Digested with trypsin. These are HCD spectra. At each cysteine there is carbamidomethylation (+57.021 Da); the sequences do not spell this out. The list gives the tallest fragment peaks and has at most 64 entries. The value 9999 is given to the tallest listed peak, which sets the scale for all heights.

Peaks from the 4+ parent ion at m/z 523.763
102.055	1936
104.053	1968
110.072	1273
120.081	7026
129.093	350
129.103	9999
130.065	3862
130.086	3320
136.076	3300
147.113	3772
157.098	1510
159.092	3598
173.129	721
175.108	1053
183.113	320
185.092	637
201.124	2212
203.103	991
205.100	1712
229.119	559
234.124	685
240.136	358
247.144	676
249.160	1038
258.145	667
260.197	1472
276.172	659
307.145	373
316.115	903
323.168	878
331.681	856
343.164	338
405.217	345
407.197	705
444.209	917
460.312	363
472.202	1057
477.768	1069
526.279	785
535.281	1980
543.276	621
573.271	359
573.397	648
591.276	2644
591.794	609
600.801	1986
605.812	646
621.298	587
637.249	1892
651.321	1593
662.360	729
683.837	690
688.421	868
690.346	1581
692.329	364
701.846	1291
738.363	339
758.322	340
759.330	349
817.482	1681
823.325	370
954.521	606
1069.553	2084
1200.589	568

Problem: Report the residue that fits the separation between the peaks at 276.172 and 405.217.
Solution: The spacing of 129.045 matches glutamate (E), whose residue mass is 129.043.

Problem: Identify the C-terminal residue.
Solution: K, that is, lysine.

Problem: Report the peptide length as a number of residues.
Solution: A total of 18 residues.

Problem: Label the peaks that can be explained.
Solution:
- y1 +K, 147.11
- y2 +L, 260.20
- y4 +SL, 460.31
- y5 +L, 573.40
- y6 +D, 688.42
- y8 +HE, 954.52
- y8++, 477.77
- y9 +N[Deamidated], 1069.55
- y9++, 535.28
- y10 +M, 1200.59
- y10++, 600.80
- y11++ +T, 651.32
- y12++ +T, 701.85
- b2 +FK, 276.17
- b3 +E, 405.22
- b5 +GE, 591.28
- b6 +V, 690.35
- y1-H2O, 129.10
- y1-NH3, 130.09
- y9-H2O++, 526.28
- y10-H2O++, 591.79
- b5-H2O, 573.27
- internal-VT-CO, 173.13
- internal-TT-CO, 175.11
- internal-VT-H2O, 183.11
- internal-TT-H2O, 185.09
- internal-VT, 201.12
- internal-TT, 203.10
- internal-EV, 229.12
- internal-KE-H2O, 240.14
- internal-KE, 258.15
- internal-EGE, 316.12
- internal-KEGE, 444.21
- imm(E), 102.06
- imm(M), 104.05
- imm(H), 110.07
- imm(F), 120.08

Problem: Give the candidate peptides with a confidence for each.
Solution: FKEGEVTTMN[Deamidated]HEDLSLLK - 0.99

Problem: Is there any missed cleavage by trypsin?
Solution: Yes: after K2 (1 in all).